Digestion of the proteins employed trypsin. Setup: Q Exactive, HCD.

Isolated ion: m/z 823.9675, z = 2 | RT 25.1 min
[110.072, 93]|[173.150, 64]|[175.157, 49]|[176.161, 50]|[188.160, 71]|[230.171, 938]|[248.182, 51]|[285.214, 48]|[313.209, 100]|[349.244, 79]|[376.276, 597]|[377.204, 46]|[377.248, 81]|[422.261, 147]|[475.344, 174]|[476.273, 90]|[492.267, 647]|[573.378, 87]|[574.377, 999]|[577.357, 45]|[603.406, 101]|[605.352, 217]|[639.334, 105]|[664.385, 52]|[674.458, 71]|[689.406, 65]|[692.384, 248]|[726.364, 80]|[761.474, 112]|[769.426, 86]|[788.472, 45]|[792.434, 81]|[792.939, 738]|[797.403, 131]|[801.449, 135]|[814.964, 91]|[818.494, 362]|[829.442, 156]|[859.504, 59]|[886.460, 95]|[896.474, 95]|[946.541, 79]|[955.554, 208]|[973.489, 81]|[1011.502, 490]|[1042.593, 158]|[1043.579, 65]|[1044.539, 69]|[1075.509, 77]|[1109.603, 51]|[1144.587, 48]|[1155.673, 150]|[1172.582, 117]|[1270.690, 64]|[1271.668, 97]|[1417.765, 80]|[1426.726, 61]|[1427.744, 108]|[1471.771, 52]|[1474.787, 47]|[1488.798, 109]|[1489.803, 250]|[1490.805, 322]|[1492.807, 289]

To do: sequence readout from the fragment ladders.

The neutral mass is 1645.920 Da for the 2+ precursor at m/z 823.9675.

With water plus a proton (19.018) as the starting point, the y ladder from the C-terminus reads:
y1 376.276: +357.258 = K(+229.16)
y2 475.344: +99.068 = V
y3 603.406: +128.062 = Q
y5 761.474: +158.068 = a gap that could be A + S, or G + T
y6 818.494: +57.020 = G
y7 955.554: +137.060 = H
y8 1042.593: +87.039 = S
y9 1155.673: +113.080 = L/I
y10 1270.690: +115.017 = D
From the last y ion to the whole peptide (MH+): 376.24 = F with the terminal +229.16

b series, N-terminal residue first, counted from a proton (1.007):
b2 492.267: +491.260 = a gap that could be D + F, or M + M, after taking off the terminal +229.16
b3 605.352: +113.085 = L/I
b4 692.384: +87.032 = S
b5 829.442: +137.058 = H
b6 886.460: +57.018 = G
b7 973.489: +87.029 = S
b8 1044.539: +71.050 = A
b9 1172.582: +128.043 = Q
b10 1271.668: +99.086 = V
Remainder from the last b ion to MH+ minus water: 357.25 = K(+229.16)

Answer: the peptide is (tmt)-FDLSHGSAQVK(tmt), with calculated mass 1645.919 Da. The ladders do not distinguish L from I.

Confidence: 0.99
Annotated peaks: 376.276 [y1 +K(tmt)], 475.344 [y2 +V], 603.406 [y3 +Q], 761.474 [y5 +SA], 818.494 [y6 +G], 955.554 [y7 +H], 1042.593 [y8 +S], 1155.673 [y9 +L], 1270.690 [y10 +D], 492.267 [b2 +(tmt)-FD], 605.352 [b3 +L], 692.384 [b4 +S], 829.442 [b5 +H], 886.460 [b6 +G], 973.489 [b7 +S], 1044.539 [b8 +A], 1172.582 [b9 +Q], 1271.668 [b10 +V], 349.244 [a1], 577.357 [a3], 664.385 [a4], 801.449 [a5], 814.964 [precursor-H2O^2+], 110.072 [imm. H], 230.171 [cleaved tag]